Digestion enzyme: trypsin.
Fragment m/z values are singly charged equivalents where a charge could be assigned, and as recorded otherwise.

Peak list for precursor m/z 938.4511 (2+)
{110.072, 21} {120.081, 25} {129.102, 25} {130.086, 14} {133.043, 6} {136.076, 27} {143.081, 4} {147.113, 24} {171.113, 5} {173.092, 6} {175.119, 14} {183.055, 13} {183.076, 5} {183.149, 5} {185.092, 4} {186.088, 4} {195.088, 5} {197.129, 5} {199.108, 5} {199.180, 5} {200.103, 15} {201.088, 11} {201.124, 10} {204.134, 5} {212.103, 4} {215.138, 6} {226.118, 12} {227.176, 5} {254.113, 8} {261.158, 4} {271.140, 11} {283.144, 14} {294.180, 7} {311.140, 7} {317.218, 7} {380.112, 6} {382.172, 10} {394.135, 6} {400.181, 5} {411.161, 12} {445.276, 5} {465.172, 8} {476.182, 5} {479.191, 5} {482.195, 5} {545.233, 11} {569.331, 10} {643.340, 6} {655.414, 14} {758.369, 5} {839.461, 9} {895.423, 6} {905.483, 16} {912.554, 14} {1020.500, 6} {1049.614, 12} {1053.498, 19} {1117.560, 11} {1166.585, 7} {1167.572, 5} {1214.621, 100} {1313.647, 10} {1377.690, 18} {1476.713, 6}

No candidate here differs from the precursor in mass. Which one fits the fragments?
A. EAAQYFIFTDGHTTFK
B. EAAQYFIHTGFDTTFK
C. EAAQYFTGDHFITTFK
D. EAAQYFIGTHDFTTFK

Option D.

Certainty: confident
Matched peaks: y_1 (147.113) | y_2 (294.180) | y_5 (643.340) | y_6 (758.369) | y_7 (895.423) | y_9 (1053.498) | y_10 (1166.585) | y_11 (1313.647) | y_12 (1476.713) | b_2 (201.088) | b_4 (400.181) | y_1-H2O (129.102) | y_1-NH3 (130.086) | b_2-H2O (183.076) | b_3-H2O (254.113) | b_4-H2O (382.172) | b_5-H2O (545.233) | a_2 (173.092) | int(AAQ) (271.140) | int(GTHD) (411.161) | immonium H (110.072) | immonium F (120.081) | immonium Y (136.076)